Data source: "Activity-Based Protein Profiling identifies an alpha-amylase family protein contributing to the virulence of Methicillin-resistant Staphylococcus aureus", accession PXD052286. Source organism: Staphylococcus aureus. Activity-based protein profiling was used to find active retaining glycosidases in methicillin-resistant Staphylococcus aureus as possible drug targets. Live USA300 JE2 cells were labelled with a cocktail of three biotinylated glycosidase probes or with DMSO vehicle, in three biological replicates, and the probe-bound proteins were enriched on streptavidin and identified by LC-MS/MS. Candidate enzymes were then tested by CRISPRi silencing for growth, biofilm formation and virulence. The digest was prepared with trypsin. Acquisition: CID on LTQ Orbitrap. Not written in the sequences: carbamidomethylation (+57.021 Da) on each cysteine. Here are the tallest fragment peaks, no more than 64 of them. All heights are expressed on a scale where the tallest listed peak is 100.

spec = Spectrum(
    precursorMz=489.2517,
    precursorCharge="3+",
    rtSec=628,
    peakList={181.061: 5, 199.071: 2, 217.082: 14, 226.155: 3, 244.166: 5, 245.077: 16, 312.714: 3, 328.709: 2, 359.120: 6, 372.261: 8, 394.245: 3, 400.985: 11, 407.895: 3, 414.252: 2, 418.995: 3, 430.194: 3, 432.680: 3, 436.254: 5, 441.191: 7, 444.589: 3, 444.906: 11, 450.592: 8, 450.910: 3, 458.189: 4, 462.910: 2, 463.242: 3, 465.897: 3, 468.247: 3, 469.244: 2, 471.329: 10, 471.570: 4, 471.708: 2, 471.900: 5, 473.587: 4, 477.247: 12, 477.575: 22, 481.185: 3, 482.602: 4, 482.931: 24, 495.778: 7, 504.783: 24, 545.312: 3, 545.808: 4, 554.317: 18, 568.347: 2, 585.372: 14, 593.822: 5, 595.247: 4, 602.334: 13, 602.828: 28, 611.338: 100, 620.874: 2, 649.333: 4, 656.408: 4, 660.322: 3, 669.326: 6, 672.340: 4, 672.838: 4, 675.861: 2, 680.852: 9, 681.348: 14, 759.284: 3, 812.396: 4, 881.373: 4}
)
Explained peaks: [(244.166, "y2"), (372.261, "y3"), (471.329, "y4"), (585.372, "y5"), (656.408, "y6"), (328.709, "y6^2"), (436.254, "y8^2"), (504.783, "y9^2"), (554.317, "y10^2"), (611.338, "y11^2"), (407.895, "y11^3"), (675.861, "y12^2"), (450.910, "y12^3"), (245.077, "b2"), (359.120, "b3"), (458.189, "b4"), (595.247, "b5"), (881.373, "b8"), (441.191, "b8^2"), (660.322, "b12^2"), (226.155, "y2-H2O"), (568.347, "y5-NH3"), (495.778, "y9-H2O^2"), (545.312, "y10-H2O^2"), (545.808, "y10-NH3^2"), (602.334, "y11-H2O^2"), (602.828, "y11-NH3^2"), (432.680, "b8-NH3^2"), (217.082, "a2"), (430.194, "a4")]
Proposed peptide: DENVHTNANVKPK
Confidence: 99%
Calculated mass: 1464.7321 Da | Mass error: +0.8 ppm | Explained intensity: 62% | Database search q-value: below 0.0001 | From protein: Pyruvate carboxylase (pycA, A0A0H3JRU9) | Residues: 1059-1071 | Species: Staphylococcus aureus | Precursor neutral mass: 1464.733 Da | Order taken from the database: T6-N7